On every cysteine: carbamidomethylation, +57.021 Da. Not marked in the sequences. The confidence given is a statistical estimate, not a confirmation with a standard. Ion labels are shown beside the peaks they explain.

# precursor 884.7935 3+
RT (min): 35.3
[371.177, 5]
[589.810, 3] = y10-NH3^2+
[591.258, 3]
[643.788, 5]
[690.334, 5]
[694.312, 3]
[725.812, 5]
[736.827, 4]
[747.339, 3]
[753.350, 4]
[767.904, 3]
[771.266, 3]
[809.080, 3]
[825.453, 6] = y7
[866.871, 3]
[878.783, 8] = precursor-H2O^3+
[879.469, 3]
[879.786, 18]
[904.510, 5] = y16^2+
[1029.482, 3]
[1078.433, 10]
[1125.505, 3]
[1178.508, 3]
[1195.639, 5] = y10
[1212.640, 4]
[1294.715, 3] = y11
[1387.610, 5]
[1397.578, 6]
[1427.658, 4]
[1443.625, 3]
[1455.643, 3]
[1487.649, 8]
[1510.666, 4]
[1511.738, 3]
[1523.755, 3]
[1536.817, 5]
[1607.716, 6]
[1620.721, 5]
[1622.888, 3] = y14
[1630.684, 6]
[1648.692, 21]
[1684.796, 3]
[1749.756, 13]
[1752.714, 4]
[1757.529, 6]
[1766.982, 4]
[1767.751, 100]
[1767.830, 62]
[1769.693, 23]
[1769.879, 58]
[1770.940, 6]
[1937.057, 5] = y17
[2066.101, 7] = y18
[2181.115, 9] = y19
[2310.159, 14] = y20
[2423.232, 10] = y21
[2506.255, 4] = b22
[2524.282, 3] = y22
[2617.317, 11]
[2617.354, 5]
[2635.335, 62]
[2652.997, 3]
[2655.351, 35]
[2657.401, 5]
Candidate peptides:
* QTLEDEEGKNITVQEILDQHKGK (prob. 90%)
Mods: none
Elemental formula: C112H186N32O42
Theoretical neutral mass: 2651.3402 Da
Intensity explained: 13%
Organism: Chryseobacterium nematophagum
Order taken from the database: G8-K9, N10-T12, Q14-I16, L17-G22

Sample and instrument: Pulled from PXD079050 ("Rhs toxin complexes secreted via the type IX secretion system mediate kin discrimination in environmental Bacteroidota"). The biological source of the sample is Chryseobacterium nematophagum. Sample conditions: material: culture supernatant (secreted proteins); time: overnight culture; extract: TCA precipitation. The protease here was trypsin. Spectra from timsTOF HT.